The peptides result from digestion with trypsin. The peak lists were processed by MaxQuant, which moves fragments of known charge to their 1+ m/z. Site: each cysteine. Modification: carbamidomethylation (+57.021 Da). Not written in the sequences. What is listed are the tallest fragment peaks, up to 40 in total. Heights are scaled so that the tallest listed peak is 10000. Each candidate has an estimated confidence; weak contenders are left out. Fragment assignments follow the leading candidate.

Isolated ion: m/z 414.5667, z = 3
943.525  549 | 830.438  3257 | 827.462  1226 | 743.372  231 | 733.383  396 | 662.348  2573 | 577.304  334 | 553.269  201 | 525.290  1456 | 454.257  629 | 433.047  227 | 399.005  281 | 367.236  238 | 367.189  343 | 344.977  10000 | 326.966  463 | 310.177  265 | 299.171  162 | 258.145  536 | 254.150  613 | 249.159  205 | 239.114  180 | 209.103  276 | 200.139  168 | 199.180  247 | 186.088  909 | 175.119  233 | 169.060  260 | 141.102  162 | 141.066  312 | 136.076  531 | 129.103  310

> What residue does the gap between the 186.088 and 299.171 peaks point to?
The peaks are 113.083 apart, matching leucine or isoleucine (L/I) with residue mass 113.084.

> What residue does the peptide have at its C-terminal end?
That is arginine (R).

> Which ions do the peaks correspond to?
ion	m/z
b2-NH3	169.060
y1	175.119
b2	186.088
b3	299.171
y4	454.257
y5	525.290
y6	662.348
y7	733.383
y8	830.438
y9	943.525

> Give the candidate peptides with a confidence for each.
ANLLPAHAAHAR, 99%

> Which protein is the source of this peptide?
U2 snRNP-associated SURP motif-containing protein isoform X1 (LOC113501834, A0A7E5WES7, Trichoplusia ni), residues 633 to 644.

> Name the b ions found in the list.
b2 and b3.

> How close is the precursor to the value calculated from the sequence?
Calc. m/z 414.5669, error -0.5 ppm.